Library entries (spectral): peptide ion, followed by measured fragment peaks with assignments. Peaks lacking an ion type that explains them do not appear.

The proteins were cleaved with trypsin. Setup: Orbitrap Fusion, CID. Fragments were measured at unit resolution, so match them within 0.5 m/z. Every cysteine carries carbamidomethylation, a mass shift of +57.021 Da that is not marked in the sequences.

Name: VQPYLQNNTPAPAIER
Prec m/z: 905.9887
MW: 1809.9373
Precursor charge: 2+
peak_mz 585.28, int 131, assignment y5
peak_mz 586.32, int 49, assignment y5 isotope
peak_mz 601.47, int 33, assignment b5
peak_mz 729.35, int 25, assignment b6
peak_mz 753.46, int 170, assignment y7
peak_mz 792.70, int 999, assignment y14^2
peak_mz 854.49, int 50, assignment y8
peak_mz 855.67, int 29, assignment y8 isotope
peak_mz 856.56, int 32, assignment y15^2
peak_mz 1041.50, int 32, assignment b9-NH3
peak_mz 1058.50, int 41, assignment b9
peak_mz 1059.64, int 27, assignment b9 isotope
peak_mz 1082.68, int 56, assignment y10
peak_mz 1193.66, int 24, assignment y11-NH3
peak_mz 1210.69, int 65, assignment y11
peak_mz 1211.61, int 37, assignment y11 isotope
peak_mz 1226.53, int 35, assignment b11
peak_mz 1583.91, int 57, assignment y14
Conf.: high, 99%

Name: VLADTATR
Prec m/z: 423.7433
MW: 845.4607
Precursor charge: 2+
peak_mz 185.18, int 233, assignment a2
peak_mz 213.19, int 280, assignment b2
peak_mz 276.26, int 13, assignment y2
peak_mz 284.25, int 52, assignment b3
peak_mz 347.29, int 29, assignment y3
peak_mz 374.45, int 38, assignment y7^2
peak_mz 399.30, int 37, assignment b4
peak_mz 414.94, int 93, assignment precursor-H2O^2
peak_mz 448.35, int 50, assignment y4
peak_mz 500.31, int 13, assignment b5
peak_mz 563.36, int 123, assignment y5
peak_mz 564.31, int 28, assignment y5 isotope
peak_mz 616.37, int 27, assignment y6-H2O
peak_mz 634.39, int 999, assignment y6
peak_mz 635.30, int 273, assignment y6 isotope
peak_mz 747.42, int 43, assignment y7
peak_mz 748.38, int 13, assignment y7 isotope
Conf.: high, 99%

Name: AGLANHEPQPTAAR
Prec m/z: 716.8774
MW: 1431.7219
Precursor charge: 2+
peak_mz 515.40, int 359, assignment y5
peak_mz 560.70, int 185, assignment y10^2
peak_mz 564.27, int 213, assignment b6
peak_mz 643.39, int 111, assignment y6
peak_mz 693.32, int 754, assignment b7
peak_mz 694.25, int 198, assignment b7 isotope
peak_mz 708.09, int 561, assignment precursor-H2O^2
peak_mz 740.36, int 999, assignment y7
peak_mz 741.45, int 515, assignment y7 isotope
peak_mz 869.48, int 395, assignment y8
peak_mz 870.49, int 135, assignment y8 isotope
Conf.: high, 99%

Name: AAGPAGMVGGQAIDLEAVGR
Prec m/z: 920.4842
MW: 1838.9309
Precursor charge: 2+
peak_mz 402.28, int 137, assignment y4
peak_mz 531.17, int 129, assignment y5
peak_mz 556.26, int 168, assignment b7
peak_mz 644.39, int 243, assignment y6
peak_mz 655.37, int 250, assignment b8
peak_mz 759.41, int 219, assignment y7
peak_mz 760.56, int 129, assignment y7 isotope
peak_mz 821.34, int 639, assignment y17^2
peak_mz 849.59, int 509, assignment y18^2
peak_mz 897.48, int 109, assignment b11
peak_mz 943.63, int 237, assignment y9
peak_mz 1071.70, int 108, assignment y10
peak_mz 1081.63, int 113, assignment b13
peak_mz 1128.58, int 251, assignment y11
peak_mz 1129.60, int 138, assignment y11 isotope
peak_mz 1185.64, int 999, assignment y12
peak_mz 1186.57, int 390, assignment y12 isotope
peak_mz 1284.74, int 321, assignment y13
peak_mz 1285.69, int 196, assignment y13 isotope
peak_mz 1415.81, int 112, assignment y14
peak_mz 1608.80, int 178, assignment b18
Conf.: high, 99%

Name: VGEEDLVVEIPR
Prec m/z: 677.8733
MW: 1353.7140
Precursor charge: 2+
peak_mz 272.19, int 376, assignment y2
peak_mz 385.27, int 352, assignment y3
peak_mz 415.18, int 97, assignment b4
peak_mz 512.33, int 73, assignment b5-H2O
peak_mz 514.32, int 523, assignment y4
peak_mz 515.25, int 171, assignment y4 isotope
peak_mz 530.24, int 119, assignment b5
peak_mz 613.46, int 999, assignment y5
peak_mz 614.41, int 272, assignment y5 isotope
peak_mz 625.29, int 74, assignment b6-H2O
peak_mz 628.30, int 118, assignment y11^2
peak_mz 643.22, int 320, assignment b6
peak_mz 644.25, int 89, assignment b6 isotope
peak_mz 669.05, int 229, assignment precursor-H2O^2
peak_mz 712.45, int 403, assignment y6
peak_mz 713.49, int 205, assignment y6 isotope
peak_mz 742.33, int 429, assignment b7
peak_mz 743.32, int 117, assignment b7 isotope
peak_mz 825.50, int 186, assignment y7
peak_mz 826.44, int 97, assignment y7 isotope
peak_mz 841.58, int 213, assignment b8
peak_mz 940.55, int 155, assignment y8
peak_mz 970.50, int 176, assignment b9
peak_mz 1069.56, int 130, assignment y9
peak_mz 1083.66, int 203, assignment b10
Conf.: high, 99%

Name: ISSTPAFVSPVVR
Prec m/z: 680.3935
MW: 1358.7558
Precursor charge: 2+
peak_mz 371.23, int 353, assignment b4-H2O
peak_mz 389.23, int 92, assignment b4
peak_mz 470.30, int 147, assignment y4
peak_mz 486.36, int 460, assignment b5
peak_mz 487.35, int 85, assignment b5 isotope
peak_mz 557.38, int 515, assignment y5 or b6
peak_mz 580.45, int 86, assignment y11^2
peak_mz 624.19, int 82, assignment y12^2
peak_mz 656.36, int 322, assignment y6
peak_mz 657.34, int 129, assignment y6 isotope
peak_mz 671.37, int 298, assignment precursor-H2O^2
peak_mz 785.47, int 87, assignment b8-H2O or y7-H2O
peak_mz 803.40, int 228, assignment y7 or b8
peak_mz 874.40, int 92, assignment y8
peak_mz 971.61, int 999, assignment y9
peak_mz 972.56, int 529, assignment y9 isotope
peak_mz 1159.63, int 79, assignment y11
Conf.: high, 98%